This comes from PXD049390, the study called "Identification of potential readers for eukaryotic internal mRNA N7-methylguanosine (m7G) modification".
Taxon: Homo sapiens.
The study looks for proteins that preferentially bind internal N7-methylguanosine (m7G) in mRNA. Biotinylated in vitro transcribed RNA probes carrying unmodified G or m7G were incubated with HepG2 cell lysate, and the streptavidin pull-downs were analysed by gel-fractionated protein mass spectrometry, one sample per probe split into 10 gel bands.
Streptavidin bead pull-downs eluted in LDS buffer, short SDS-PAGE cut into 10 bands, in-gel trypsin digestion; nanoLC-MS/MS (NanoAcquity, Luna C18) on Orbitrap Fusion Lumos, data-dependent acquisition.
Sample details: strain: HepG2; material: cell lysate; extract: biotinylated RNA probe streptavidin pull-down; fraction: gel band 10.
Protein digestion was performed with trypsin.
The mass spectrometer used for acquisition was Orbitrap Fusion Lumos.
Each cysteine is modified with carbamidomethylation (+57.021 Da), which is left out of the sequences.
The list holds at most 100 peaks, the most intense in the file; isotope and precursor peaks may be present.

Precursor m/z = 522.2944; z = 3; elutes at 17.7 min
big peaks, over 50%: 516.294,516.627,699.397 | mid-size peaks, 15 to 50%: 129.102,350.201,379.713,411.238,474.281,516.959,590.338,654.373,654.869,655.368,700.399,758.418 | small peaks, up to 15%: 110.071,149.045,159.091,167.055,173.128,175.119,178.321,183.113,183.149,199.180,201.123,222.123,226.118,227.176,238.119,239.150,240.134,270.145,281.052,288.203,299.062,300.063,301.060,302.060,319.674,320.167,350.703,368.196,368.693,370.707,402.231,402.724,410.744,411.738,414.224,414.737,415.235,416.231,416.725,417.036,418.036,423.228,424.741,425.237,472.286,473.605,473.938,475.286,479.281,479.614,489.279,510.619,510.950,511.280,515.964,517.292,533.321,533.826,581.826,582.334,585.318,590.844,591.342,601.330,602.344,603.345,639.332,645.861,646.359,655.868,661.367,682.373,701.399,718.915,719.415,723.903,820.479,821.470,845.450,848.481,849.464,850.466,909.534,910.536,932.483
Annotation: 175.119 = y1+, 288.203 = y2+, 474.281 = y3+, 602.344 = y4+, 699.397 = y5+, 350.201 = y5++, 909.534 = y7+, 533.321 = y8++, 590.338 = y9++, 654.869 = y10++, 718.915 = y11++, 479.614 = y11+++, 639.332 = b10++, 585.318 = y4-NH3+, 682.373 = y5-NH3+, 581.826 = y9-NH3++, 646.359 = y10-NH3++, 239.150 = b2-H2O+, 240.134 = b2-NH3+, 368.196 = b3-H2O+, 319.674 = b5-H2O++, 320.167 = b5-NH3++, 368.693 = b6-NH3++, 848.481 = b7-H2O+, 849.464 = b7-NH3+, 424.741 = b7-H2O++, 425.237 = b7-NH3++, 516.294 = prec-H2O+++, 516.627 = prec-NH3+++, 226.118 = int PQ, 159.091 = immonium W, 350.703 = y5++ iso1, 475.286 = y3+ iso1, 516.959 = prec-NH3+++ iso1, 517.292 = prec-NH3+++ iso2, 533.826 = y8++ iso1, 590.844 = y9++ iso1, 591.342 = y9++ iso2, 603.345 = y4+ iso1, 655.368 = y10++ iso1, 655.868 = y10++ iso2, 700.399 = y5+ iso1, 701.399 = y5+ iso2, 719.415 = y11++ iso1, 850.466 = b7-NH3+ iso1, 910.536 = y7+ iso1
Peptide candidates: {"QKQ(deam)NRPIPQWIR": "highly likely, 90%", "QKQN(deam)RPIPQWIR": "less likely, 10%"}
The doubt is over which residue is modified.
Modified residues: deamidation on Q3 | Precursor mass error: -1.3 ppm | Matched intensity: 64% | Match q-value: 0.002 | Measured neutral mass: 1563.861 Da | Stretches of unproven order: P6-I7